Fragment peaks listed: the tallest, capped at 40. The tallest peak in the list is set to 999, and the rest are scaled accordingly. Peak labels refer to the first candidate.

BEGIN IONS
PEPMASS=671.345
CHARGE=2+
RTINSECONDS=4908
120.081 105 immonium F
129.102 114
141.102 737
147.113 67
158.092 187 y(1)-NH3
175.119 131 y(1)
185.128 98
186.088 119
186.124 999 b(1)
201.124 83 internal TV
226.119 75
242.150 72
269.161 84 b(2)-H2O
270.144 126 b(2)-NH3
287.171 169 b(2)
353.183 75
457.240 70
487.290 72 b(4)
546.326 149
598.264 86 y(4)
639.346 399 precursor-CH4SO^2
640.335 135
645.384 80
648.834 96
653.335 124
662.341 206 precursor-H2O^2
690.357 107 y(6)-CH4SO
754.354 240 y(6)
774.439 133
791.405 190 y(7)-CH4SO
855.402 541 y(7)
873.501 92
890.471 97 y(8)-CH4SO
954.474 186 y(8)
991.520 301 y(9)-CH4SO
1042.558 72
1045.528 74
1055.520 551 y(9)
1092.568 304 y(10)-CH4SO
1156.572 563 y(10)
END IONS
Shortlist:
1. (cam)-KTTVTGVEM(ox)FR: likely, 80%
2. K(cam)TTVTGVEM(ox)FR: long shot, 10%
The peaks do not settle the modification site.

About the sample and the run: Sample details: organism: Synechococcus; treatment: cyanophage infection. Digestion protease: trypsin. MS instrument: Q Exactive | fragmentation: HCD.